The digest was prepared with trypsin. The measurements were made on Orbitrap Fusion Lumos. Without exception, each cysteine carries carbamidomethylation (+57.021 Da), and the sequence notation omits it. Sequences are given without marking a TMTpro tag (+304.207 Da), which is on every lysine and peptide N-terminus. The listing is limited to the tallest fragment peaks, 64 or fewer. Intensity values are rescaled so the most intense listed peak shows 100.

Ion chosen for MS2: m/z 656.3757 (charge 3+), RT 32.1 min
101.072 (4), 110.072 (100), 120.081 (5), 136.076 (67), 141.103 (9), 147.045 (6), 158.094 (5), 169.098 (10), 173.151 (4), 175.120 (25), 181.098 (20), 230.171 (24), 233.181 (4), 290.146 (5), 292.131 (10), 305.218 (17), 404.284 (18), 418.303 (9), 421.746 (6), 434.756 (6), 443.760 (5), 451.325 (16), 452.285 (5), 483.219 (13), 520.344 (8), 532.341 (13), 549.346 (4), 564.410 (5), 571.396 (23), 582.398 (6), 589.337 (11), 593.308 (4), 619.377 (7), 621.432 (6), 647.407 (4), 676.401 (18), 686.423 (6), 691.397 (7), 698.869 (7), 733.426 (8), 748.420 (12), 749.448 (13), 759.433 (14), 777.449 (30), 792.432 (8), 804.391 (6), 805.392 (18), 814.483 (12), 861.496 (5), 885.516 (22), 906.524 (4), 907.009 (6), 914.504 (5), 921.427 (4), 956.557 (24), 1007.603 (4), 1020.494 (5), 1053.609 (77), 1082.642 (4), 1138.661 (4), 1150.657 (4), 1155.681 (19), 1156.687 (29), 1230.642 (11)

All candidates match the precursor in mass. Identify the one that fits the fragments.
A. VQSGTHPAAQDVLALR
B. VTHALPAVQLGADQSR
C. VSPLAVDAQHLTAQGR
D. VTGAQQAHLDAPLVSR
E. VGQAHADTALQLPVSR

A. Matching b and y ions: 14 for A, 2 for B, 2 for C, 3 for D and 4 for E.

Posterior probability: 0.99
Annotated peaks:
m/z 175.120: y1
m/z 571.396: y5
m/z 686.423: y6
m/z 814.483: y7
m/z 885.516: y8
m/z 956.557: y9
m/z 1053.609: y10
m/z 404.284: b1
m/z 532.341: b2
m/z 619.377: b3
m/z 676.401: b4
m/z 777.449: b5
m/z 914.504: b6
m/z 698.869: b11(2+)
m/z 158.094: y1-17
m/z 434.756: y8-17(2+)
m/z 759.433: b5-18
m/z 749.448: a5
m/z 141.103: int PA-28
m/z 169.098: int PA
m/z 483.219: int PAAQD
m/z 101.072: immonium Q
m/z 110.072: immonium H
m/z 305.218: tag ion